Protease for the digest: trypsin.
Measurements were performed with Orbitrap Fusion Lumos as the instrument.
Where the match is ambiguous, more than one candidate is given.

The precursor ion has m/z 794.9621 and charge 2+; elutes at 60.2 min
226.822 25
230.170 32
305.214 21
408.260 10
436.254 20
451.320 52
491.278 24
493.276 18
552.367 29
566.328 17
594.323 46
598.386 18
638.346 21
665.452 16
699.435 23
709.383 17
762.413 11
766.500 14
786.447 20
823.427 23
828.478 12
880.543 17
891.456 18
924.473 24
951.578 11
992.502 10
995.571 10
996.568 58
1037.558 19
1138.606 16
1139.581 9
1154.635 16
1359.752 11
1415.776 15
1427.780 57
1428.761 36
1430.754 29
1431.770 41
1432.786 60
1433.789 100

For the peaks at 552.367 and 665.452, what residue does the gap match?
The two peaks differ by 113.085; this matches leucine or isoleucine (L/I), residue mass 113.084.

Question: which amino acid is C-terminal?
Lysine [K].

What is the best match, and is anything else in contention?
[TMTpro]-GEFANTLTK[TMTpro] (confidence 99%)

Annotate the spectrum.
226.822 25 unknown
230.170 32 unknown
305.214 21 whole tag
408.260 10 unknown
436.254 20 unknown
451.320 52 y1
491.278 24 b2
493.276 18 unknown
552.367 29 y2
566.328 17 unknown
594.323 46 unknown
598.386 18 unknown
638.346 21 b3
665.452 16 y3
699.435 23 unknown
709.383 17 b4
762.413 11 unknown
766.500 14 y4
786.447 20 prec-NH3++
823.427 23 b5
828.478 12 unknown
880.543 17 y5
891.456 18 unknown
924.473 24 b6
951.578 11 y6
992.502 10 unknown
995.571 10 unknown
996.568 58 unknown
1037.558 19 b7
1138.606 16 b8
1139.581 9 unknown
1154.635 16 unknown
1359.752 11 unknown
1415.776 15 unknown
1427.780 57 unknown
1428.761 36 unknown
1430.754 29 unknown
1431.770 41 unknown
1432.786 60 unknown
1433.789 100 unknown
Another precursor seems to contribute: [TMTpro]-MGTPAETFK[TMTpro], 2+, precursor 795.44. Ions: b2 at 493.276, b3 at 594.323, y2 at 598.386, y3 at 699.435, b5 at 762.413, y4 at 828.478, b6 at 891.456, b7 at 992.502, y6 at 996.568, y8 at 1154.635